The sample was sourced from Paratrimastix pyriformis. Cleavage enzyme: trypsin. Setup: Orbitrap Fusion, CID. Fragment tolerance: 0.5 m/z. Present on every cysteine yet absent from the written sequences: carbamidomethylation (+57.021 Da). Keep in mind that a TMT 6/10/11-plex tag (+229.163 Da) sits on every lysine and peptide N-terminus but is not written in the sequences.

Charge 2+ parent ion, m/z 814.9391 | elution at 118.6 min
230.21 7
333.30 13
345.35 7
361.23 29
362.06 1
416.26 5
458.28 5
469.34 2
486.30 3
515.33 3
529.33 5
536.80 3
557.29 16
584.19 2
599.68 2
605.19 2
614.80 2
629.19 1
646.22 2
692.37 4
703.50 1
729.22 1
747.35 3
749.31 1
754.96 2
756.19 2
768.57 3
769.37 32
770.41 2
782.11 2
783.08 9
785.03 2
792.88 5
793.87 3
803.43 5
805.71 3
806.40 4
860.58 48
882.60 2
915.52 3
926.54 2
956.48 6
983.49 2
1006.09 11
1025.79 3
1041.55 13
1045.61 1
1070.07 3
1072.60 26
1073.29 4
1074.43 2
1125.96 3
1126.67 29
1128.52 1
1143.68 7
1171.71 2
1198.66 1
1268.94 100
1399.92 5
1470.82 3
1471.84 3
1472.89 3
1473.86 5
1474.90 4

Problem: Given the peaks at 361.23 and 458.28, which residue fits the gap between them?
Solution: Here the gap is 97.05, a match for proline (P) with its residue mass of 97.05.

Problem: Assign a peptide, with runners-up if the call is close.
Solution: MPVPDLTCPLTR [0.99]

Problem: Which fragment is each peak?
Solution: y(11) (1268.94), y(7) (860.58), b(5) (769.37), b(1) (361.23), b(8)-NH3 (1126.67), y(9) (1072.60), b(3) (557.29), a(1) (333.30), b(8) (1143.68), a(3) (529.33), b(2) (458.28), y(4) (486.30), y(6) (747.35), y(9)++ (536.80), y(5) (646.22), y(4)-NH3 (469.34), y(10) (1171.71), b(7) (983.49), b(5) iso1 (770.41), b(6) (882.60), b(1) iso1 (362.06)